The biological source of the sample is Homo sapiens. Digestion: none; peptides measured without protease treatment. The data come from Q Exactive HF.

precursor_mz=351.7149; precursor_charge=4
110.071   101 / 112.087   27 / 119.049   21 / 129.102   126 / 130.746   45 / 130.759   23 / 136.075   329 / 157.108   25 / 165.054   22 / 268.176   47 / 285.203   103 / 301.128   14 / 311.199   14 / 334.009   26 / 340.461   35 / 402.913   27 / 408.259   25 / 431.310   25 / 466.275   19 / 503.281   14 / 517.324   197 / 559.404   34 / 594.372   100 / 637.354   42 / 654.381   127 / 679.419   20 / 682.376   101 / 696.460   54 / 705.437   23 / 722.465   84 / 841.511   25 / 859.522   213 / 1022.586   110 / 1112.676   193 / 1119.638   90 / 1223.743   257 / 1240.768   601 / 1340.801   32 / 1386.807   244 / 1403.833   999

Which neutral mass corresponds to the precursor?
Multiplying (m/z − 1.00728) by 4 gives a neutral mass of 1402.830 Da.

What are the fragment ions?
466.275: y3 +RKY | 594.372: y4 +K | 722.465: y5 +K | 859.522: y6 +H | 1022.586: y7 +Y | 1119.638: y8 +P | 285.203: b2 +RK | 682.376: b5 +PYH | 408.259: b9(3+) | 705.437: y5-17 | 503.281: y7-17(2+) | 268.176: b2-17 | 654.381: a5 | 1403.833: prec | 110.071: imm H | 112.087: imm R-17 | 136.075: imm Y

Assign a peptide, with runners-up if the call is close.
RKPYHKKRKY (confidence 0.99)

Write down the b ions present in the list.
b2, b5 and b9.